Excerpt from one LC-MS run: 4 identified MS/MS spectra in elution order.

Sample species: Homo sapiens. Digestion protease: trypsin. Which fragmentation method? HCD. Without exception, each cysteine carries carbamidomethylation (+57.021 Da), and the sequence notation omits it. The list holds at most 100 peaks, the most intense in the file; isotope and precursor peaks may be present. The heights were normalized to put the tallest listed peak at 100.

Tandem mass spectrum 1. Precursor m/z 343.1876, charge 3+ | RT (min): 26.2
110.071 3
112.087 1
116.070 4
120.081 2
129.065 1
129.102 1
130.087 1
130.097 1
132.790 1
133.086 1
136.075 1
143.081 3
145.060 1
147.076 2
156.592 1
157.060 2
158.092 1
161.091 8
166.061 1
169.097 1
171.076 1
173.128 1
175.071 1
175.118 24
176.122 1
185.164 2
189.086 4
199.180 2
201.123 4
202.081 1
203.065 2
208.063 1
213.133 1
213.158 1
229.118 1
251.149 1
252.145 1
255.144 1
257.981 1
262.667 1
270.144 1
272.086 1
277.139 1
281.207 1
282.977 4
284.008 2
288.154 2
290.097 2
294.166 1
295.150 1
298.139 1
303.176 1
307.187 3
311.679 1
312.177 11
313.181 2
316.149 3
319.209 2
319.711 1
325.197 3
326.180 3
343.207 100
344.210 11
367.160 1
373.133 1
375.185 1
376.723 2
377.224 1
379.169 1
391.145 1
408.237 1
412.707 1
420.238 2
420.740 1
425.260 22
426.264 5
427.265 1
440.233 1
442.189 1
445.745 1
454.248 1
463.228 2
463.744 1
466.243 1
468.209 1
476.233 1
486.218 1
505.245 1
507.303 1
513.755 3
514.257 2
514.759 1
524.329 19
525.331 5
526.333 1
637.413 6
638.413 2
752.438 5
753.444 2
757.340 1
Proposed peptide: TSSN(+0.98)LVIHR, probability 99%
Precursor error: -4.7 ppm | Intensity explained: 48%
Explained peaks:
110.071,immonium H
112.087,immonium R-NH3
147.076,int. SS-CO
156.592,y2^2
157.060,int. SS-H2O
158.092,y1-NH3
161.091,a2
171.076,b2-H2O
175.071,int. SS
175.118,y1
176.122,y1 13C
185.164,int. LV-CO
189.086,b2
201.123,int. N(+0.98)L-CO
203.065,int. SN(+0.98)
213.133,y3^2
213.158,int. LV
229.118,int. N(+0.98)L
251.149,int. IH
262.667,y4^2
272.086,int. SSN(+0.98)-H2O
290.097,int. SSN(+0.98)
294.166,y2-H2O
295.150,y2-NH3
298.139,int. SN(+0.98)L-H2O
312.177,y2
313.181,y2 13C
316.149,int. SN(+0.98)L
319.209,y5^2
319.711,y5^2 13C
373.133,b4-H2O
376.723,y6^2
377.224,y6^2 13C
391.145,b4
408.237,y3-NH3
420.238,y7^2
420.740,y7^2 13C
425.260,y3
426.264,y3 13C
427.265,y3 13C2
486.218,b5-H2O
507.303,y4-NH3
524.329,y4
525.331,y4 13C
526.333,y4 13C2
637.413,y5
638.413,y5 13C
752.438,y6
753.444,y6 13C

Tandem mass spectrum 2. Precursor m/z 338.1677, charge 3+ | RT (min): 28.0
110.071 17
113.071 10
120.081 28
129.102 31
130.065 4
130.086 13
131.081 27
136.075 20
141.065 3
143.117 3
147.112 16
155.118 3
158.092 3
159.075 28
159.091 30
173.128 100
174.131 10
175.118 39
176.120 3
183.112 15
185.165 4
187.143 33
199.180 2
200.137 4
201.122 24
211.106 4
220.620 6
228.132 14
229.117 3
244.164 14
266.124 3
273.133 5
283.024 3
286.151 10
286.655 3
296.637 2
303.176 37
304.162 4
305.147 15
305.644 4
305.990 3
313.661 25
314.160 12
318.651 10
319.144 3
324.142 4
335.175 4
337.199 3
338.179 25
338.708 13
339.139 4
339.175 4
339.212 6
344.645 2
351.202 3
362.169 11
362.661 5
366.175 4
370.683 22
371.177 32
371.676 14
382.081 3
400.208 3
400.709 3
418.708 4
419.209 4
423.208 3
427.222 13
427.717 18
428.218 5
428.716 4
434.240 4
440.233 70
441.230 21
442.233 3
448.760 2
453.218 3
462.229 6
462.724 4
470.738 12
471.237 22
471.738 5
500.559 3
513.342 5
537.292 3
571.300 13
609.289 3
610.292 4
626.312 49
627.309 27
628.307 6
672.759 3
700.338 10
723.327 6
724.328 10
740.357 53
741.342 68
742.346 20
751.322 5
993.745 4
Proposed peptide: ASLN(+0.98)WHQR, probability 90%; else ASLNWHQR with an M+1 precursor, probability 5%
Precursor error: -7.3 ppm | Intensity explained: 58%
Explained peaks for the leading candidate:
110.071,immonium H
131.081,a2
141.065,b2-H2O
158.092,y1-NH3
159.075,b2
159.091,immonium W
173.128,int. SL-CO
174.131,int. SL-CO 13C
175.118,y1
176.120,y1 13C
183.112,int. SL-H2O
201.122,int. SL
220.620,y3^2
229.117,int. LN(+0.98)
244.164,a3
266.124,int. HQ
286.151,y2-NH3
303.176,y2
305.147,y4-NH3^2
313.661,y4^2
314.160,y4^2 13C
324.142,int. WH
362.661,y5-NH3^2
371.177,y5^2
371.676,y5^2 13C
423.208,y3-NH3
427.717,y6^2
428.218,y6^2 13C
428.716,y6^2 13C2
440.233,y3
462.229,y7-H2O^2
462.724,y7-NH3^2
471.237,y7^2
471.738,y7^2 13C
609.289,y4-NH3
626.312,y4
741.342,y5
742.346,y5 13C

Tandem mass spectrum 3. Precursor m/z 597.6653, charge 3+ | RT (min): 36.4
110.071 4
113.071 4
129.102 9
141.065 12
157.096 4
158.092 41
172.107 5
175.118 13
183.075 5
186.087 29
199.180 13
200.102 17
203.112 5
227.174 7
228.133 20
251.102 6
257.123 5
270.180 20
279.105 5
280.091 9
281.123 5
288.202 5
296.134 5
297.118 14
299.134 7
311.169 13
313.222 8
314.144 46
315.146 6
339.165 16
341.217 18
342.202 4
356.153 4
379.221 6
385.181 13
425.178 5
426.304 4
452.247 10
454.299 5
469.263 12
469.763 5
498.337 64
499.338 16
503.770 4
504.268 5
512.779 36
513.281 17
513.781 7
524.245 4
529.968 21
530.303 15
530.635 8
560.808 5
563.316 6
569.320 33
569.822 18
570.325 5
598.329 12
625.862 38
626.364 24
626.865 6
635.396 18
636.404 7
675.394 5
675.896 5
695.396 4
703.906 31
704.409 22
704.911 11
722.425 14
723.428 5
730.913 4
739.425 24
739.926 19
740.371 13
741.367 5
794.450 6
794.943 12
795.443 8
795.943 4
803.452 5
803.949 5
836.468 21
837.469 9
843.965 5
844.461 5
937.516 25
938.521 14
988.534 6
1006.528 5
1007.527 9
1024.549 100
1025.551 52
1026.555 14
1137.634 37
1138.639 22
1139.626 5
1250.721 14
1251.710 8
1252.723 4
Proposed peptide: NAQAGVLISTNSHPILR, probability 99%
Precursor error: -3.2 ppm | Intensity explained: 82%
Explained peaks:
110.071,immonium H
129.102,int. GV-CO
157.096,int. GV
158.092,a2
172.107,int. AQ-CO
175.118,y1
186.087,b2
199.180,int. LI-CO
200.102,int. AQ
227.174,int. LI
228.133,int. AGV
257.123,int. QAG
270.180,int. GVL
288.202,y2
296.134,b3-H2O
297.118,b3-NH3
314.144,b3
315.146,b3 13C
341.217,int. AGVL
385.181,b4
425.178,b5-NH3
469.263,y8^2
469.763,y8^2 13C
498.337,y4
499.338,y4 13C
503.770,y9-H2O^2
504.268,y9-NH3^2
512.779,y9^2
513.281,y9^2 13C
513.781,y9^2 13C2
524.245,b6-NH3
560.808,y10-NH3^2
569.320,y10^2
569.822,y10^2 13C
570.325,y10^2 13C2
625.862,y11^2
626.364,y11^2 13C
626.865,y11^2 13C2
635.396,y5
636.404,y5 13C
675.394,y12^2
675.896,y12^2 13C
695.396,y13-NH3^2
703.906,y13^2
704.409,y13^2 13C
704.911,y13^2 13C2
722.425,y6
723.428,y6 13C
730.913,y14-NH3^2
739.425,y14^2
739.926,y14^2 13C
794.450,y15-H2O^2
794.943,y15-NH3^2
795.443,y15-NH3^2 13C
795.943,y15-NH3^2 13C2
803.452,y15^2
803.949,y15^2 13C
836.468,y7
837.469,y7 13C
937.516,y8
938.521,y8 13C
1007.527,y9-NH3
1024.549,y9
1025.551,y9 13C
1026.555,y9 13C2
1137.634,y10
1138.639,y10 13C
1250.721,y11

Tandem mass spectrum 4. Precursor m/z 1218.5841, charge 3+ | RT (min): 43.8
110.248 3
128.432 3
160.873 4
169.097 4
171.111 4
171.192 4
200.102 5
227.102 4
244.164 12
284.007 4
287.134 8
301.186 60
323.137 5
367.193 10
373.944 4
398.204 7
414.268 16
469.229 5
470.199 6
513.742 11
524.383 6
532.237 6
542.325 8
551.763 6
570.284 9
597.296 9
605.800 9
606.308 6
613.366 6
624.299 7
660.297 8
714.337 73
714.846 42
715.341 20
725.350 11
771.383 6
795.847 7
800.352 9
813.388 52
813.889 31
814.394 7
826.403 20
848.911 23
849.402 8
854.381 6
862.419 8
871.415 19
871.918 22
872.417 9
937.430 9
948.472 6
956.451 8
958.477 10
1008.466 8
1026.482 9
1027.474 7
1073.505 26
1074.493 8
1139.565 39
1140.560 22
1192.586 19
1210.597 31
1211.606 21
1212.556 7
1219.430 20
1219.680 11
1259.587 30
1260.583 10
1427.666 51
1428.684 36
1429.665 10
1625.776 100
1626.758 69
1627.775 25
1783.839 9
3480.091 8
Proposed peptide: TPQAAQQTEALASTGSQAQSAPTPAWDEDTAQIGPK with an M+1 precursor, probability 90%
Intensity explained: 63%
Explained peaks:
169.097,int. AP
171.111,a2
200.102,int. QA
244.164,y2
287.134,int. SQA
301.186,y3
367.193,int. APTP
398.204,b4
414.268,y4
470.199,int. PAWD
542.325,y5
597.296,b6
613.366,y6
714.337,y13^2
725.350,b7
813.388,y15^2
813.889,y15^2 13C
814.394,y15^2 13C2
826.403,b8
848.911,y16^2
937.430,b9-H2O
956.451,y18^2
958.477,y9
1008.466,b10-H2O
1026.482,b10
1073.505,y10
1139.565,b11
1140.560,b11 13C
1192.586,b12-H2O
1210.597,b12
1211.606,b12 13C
1212.556,prec-NH3^3
1259.587,y11
1260.583,y11 13C
1427.666,y13
1625.776,y15
1783.839,y17